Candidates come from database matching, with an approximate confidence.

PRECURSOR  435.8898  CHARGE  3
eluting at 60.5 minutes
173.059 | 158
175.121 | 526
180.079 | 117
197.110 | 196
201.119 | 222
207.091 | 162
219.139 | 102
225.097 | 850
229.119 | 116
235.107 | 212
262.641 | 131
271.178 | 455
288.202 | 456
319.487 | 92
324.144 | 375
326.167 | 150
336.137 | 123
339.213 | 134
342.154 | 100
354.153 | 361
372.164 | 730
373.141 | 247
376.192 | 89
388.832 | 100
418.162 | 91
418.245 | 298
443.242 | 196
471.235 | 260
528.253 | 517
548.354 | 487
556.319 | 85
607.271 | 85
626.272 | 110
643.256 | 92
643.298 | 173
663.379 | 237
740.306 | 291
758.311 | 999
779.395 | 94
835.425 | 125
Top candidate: HSFVGDDIFLR (prob. 99%)
Modified residues: none; Molecular formula: C60H88N16O17; Theoretical neutral mass: 1304.6513 Da; Share of listed intensity explained: 68%; Cleavages seen: 8 of 10; Protein match: Glycogen phosphorylase, liver form (Pygl, P09811); Precursor neutral mass: 1304.648 Da
Ion assignments: 175.121 [y1]; 207.091 [b2-H2O]; 225.097 [b2]; 229.119 [internal-DI]; 235.107 [internal-SF]; 271.178 [y2-NH3]; 288.202 [y2]; 354.153 [b3-H2O]; 372.164 [b3]; 418.245 [y3-NH3]; 471.235 [b4]; 528.253 [b5]; 548.354 [y4]; 663.379 [y5]; 740.306 [b7-H2O]; 758.311 [b7]; 835.425 [y7]

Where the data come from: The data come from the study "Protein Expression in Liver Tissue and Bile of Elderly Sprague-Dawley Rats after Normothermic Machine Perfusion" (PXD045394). Sampled organism(s): Rattus norvegicus. Experimental condition: strain: Sprague-Dawley; material: liver tissue. The proteins were cleaved with trypsin. Acquisition was done on impact II.